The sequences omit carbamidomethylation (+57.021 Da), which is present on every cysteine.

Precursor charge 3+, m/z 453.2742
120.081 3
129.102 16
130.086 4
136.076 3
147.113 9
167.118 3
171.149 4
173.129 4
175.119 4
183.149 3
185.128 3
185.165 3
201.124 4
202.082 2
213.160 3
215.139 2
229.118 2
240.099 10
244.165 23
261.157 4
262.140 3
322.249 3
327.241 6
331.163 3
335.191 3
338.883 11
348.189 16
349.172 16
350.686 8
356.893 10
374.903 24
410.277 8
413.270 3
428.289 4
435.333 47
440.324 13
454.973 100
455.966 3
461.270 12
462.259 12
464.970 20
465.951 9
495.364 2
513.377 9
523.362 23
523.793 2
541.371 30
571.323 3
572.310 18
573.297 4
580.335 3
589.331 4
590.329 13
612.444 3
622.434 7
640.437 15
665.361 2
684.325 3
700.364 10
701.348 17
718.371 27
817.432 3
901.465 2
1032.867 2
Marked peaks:
147.11 → y(1) +K
261.16 → y(2) +N
348.19 → y(3) +S
461.27 → y(4) +L
589.33 → y(5) +Q
718.37 → y(6) +Q[+0.9840]
817.43 → y(7) +V
327.24 → b(3) +KVV
440.32 → b(4) +I
541.37 → b(5) +T
640.44 → b(6) +V
129.10 → y(1)-H2O
130.09 → y(1)-NH3
331.16 → y(3)-NH3
571.32 → y(5)-H2O
572.31 → y(5)-NH3
700.36 → y(6)-H2O
701.35 → y(6)-NH3
350.69 → y(6)-H2O²⁺
901.47 → y(8)-NH3
523.36 → b(5)-H2O
622.43 → b(6)-H2O
513.38 → a(5)
612.44 → a(6)
Candidate sequences: {"KVVITVQ[+0.9840]QLSNK": "probable, 95%"}
Modified residues: deamidation on Q7
Molecular formula: C60H108N16O19
Explained intensity: 41%
Order not fixed by the main ion series: K1-V3

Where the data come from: Sample origin: Homo sapiens. The enzyme used for digestion was trypsin. Peptide fragmentation: HCD.